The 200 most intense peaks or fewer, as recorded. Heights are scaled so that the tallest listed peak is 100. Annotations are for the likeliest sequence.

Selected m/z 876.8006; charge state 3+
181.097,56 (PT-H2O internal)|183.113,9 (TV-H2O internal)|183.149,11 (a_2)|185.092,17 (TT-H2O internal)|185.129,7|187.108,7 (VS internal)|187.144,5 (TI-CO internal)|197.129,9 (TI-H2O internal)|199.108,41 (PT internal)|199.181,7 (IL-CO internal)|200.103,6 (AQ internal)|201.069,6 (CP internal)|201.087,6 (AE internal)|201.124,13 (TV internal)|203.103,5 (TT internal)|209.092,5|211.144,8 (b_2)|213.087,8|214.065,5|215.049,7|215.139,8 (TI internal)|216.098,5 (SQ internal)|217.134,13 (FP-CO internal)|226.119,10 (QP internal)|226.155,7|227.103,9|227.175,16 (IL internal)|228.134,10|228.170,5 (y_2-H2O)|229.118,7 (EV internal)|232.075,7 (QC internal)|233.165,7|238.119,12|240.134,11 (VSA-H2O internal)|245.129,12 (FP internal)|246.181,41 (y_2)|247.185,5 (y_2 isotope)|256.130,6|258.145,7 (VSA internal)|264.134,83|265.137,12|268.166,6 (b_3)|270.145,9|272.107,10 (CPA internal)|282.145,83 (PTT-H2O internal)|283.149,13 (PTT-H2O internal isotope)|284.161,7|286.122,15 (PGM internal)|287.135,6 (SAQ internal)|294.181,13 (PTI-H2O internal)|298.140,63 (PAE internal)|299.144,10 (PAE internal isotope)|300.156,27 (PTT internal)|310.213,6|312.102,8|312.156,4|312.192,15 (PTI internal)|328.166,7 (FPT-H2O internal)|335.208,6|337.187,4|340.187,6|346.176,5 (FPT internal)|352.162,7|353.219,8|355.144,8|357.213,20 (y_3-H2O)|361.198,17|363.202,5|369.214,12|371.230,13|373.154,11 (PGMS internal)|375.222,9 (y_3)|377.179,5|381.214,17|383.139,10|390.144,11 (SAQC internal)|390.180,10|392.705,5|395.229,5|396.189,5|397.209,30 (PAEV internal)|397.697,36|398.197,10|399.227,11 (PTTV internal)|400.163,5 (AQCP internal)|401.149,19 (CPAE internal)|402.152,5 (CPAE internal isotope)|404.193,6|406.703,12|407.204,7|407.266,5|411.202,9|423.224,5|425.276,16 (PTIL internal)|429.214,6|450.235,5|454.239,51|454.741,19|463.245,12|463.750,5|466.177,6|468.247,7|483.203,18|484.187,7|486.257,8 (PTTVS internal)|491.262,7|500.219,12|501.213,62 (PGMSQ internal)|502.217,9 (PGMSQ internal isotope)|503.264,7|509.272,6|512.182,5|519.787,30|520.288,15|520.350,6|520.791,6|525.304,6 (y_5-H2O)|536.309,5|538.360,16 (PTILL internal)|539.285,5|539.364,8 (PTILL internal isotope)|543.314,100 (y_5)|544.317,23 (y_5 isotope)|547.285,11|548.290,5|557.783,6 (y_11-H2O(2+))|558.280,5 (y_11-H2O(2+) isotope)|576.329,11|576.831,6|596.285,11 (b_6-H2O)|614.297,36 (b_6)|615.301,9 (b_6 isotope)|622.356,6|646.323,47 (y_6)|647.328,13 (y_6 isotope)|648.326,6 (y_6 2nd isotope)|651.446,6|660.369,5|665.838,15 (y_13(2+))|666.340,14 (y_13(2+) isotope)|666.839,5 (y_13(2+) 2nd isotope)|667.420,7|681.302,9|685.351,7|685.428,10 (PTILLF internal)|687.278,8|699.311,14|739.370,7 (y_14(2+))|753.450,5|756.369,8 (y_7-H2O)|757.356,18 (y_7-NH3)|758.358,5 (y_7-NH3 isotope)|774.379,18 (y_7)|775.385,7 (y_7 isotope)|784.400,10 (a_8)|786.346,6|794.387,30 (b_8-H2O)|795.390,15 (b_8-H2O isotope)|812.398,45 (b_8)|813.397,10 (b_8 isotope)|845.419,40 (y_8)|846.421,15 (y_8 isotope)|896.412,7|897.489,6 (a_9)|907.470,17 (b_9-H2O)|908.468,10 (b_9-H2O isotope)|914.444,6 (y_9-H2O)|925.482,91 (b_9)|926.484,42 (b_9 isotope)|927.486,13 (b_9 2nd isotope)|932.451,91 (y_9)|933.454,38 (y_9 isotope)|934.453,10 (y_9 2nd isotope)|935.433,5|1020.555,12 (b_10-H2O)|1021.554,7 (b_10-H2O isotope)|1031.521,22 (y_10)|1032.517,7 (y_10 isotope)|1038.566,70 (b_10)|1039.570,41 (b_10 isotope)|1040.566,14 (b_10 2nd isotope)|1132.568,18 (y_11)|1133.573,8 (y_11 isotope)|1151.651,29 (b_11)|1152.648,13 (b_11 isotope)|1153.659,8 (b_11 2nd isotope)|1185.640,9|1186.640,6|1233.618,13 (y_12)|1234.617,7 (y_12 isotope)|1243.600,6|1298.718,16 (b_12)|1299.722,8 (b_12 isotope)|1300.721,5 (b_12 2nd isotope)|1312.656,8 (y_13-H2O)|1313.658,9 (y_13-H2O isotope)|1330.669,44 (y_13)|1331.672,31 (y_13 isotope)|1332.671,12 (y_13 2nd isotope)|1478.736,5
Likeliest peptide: IPGMSQPTILLFPTTVSAQCPAEVK
Assignment confidence: 98%
Molecular formula: C118H194N28O35S2 | Theoretical neutral mass: 2627.3703 Da | Error: +3.7 ppm | Bond coverage: 18 of 24 | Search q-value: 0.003 | Measured neutral mass: 2627.380 Da | Order taken from the database: I1-P2, M4-Q6, P7-T8, P21-A22, V24-K25

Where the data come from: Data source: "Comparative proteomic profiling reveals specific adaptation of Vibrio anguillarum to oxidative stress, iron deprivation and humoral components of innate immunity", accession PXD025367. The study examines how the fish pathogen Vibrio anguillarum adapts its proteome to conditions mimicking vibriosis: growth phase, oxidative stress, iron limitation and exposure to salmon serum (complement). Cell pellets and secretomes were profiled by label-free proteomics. Sample details: organism: Vibrio anguillarum. Digestion: trypsin. MS instrument: Q Exactive | fragmentation: HCD.